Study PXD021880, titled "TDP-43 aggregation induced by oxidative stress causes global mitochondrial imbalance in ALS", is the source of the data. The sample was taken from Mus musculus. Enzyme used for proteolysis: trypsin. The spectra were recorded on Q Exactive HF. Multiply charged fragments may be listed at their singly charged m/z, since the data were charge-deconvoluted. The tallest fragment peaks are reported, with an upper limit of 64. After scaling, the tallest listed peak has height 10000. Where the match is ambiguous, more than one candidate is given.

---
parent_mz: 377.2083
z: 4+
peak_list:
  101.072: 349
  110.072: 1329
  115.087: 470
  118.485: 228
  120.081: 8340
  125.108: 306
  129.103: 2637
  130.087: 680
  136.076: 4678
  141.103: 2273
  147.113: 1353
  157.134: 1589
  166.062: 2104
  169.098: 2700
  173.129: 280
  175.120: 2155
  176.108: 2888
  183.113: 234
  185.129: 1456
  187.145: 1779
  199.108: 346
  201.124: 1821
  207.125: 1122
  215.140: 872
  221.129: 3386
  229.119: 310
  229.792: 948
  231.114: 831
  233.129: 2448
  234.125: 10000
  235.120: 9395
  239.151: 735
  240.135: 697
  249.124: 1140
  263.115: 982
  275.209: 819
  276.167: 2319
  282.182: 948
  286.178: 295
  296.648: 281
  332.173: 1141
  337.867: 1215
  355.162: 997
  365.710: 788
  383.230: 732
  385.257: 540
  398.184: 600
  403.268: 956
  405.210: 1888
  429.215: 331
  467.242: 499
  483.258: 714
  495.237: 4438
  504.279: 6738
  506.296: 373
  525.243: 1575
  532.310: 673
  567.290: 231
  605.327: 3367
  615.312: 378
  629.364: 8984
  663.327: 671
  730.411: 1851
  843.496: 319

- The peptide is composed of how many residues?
  The peptide is 13 residues long.

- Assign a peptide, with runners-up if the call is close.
  PHPYPALTPEQKK 0.99

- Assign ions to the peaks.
  - 101.072: immonium Q
- 110.072: immonium H
- 129.103: y1-H2O
- 130.087: y1-NH3
- 136.076: immonium Y
- 147.113: y1
- 207.125: a2
- 235.120: b2
- 275.209: y2
- 282.182: int(PAL)
- 286.178: int(ALT)
- 296.648: b5 2+
- 332.173: b3
- 337.867: y9 3+
- 355.162: int(PEQ)
- 365.710: y6 2+
- 383.230: int(PALT)
- 385.257: y3-H2O
- 398.184: int(HPY)
- 403.268: y3
- 429.215: int(PYPA)
- 467.242: a4
- 483.258: int(PEQK)
- 495.237: b4
- 506.296: y9 2+
- 532.310: y4
- 629.364: y5
- 663.327: b6
- 730.411: y6
- 843.496: y7